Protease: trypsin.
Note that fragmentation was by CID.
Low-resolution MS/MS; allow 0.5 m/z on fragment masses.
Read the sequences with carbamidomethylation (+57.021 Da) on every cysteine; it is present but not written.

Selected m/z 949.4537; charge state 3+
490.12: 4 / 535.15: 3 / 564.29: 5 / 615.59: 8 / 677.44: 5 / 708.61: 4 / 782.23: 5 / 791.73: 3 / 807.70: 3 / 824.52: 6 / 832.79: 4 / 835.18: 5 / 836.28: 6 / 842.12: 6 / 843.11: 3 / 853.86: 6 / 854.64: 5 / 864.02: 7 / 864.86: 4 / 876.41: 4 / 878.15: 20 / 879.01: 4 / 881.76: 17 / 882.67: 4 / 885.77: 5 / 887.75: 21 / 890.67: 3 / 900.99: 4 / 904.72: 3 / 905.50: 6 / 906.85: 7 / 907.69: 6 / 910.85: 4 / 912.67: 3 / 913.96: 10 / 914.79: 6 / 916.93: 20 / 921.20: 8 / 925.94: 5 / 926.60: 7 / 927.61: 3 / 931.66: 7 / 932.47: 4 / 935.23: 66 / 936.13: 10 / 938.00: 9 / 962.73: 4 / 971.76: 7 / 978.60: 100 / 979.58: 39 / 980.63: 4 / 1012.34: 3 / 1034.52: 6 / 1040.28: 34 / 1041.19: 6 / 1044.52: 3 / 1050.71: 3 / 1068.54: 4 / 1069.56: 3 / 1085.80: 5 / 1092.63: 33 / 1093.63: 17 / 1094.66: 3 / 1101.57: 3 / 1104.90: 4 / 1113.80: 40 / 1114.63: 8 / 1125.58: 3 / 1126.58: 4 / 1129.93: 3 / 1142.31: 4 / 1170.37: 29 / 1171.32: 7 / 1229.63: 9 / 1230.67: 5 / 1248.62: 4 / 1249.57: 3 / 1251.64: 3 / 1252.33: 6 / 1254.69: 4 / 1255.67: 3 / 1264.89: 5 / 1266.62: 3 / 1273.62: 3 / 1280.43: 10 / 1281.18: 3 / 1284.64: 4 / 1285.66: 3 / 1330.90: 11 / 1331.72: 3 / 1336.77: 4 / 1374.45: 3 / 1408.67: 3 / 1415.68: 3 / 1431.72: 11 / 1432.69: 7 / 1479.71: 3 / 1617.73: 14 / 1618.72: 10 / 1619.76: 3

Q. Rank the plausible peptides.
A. VSTGYLFHESYFWHNPGFIQNFR, 0.99

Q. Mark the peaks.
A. 564.29 [y4], 677.44 [y5], 824.52 [y6], 878.15 [b14++], 887.75 [y21+++], 905.50 [b8], 916.93 [y22+++], 935.23 [b15++], 978.60 [y8], 979.58 [y8 iso1], 1034.52 [b9], 1040.28 [y16++], 1092.63 [y9], 1113.80 [y17++], 1170.37 [y18++], 1229.63 [y10], 1230.67 [y10 iso1], 1251.64 [y19++], 1266.62 [b11-H2O], 1280.43 [y20++], 1284.64 [b11], 1285.66 [b11 iso1], 1330.90 [y21++], 1336.77 [b22++], 1415.68 [y11], 1431.72 [b12], 1432.69 [b12 iso1], 1617.73 [b13], 1618.72 [b13 iso1]

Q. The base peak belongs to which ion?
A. m/z 978.60, ion y8, the last 8 residues (PGFIQNFR), charge 1+.

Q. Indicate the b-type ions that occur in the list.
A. b8, b9, b11, b12, b13, b14, b15 and b22.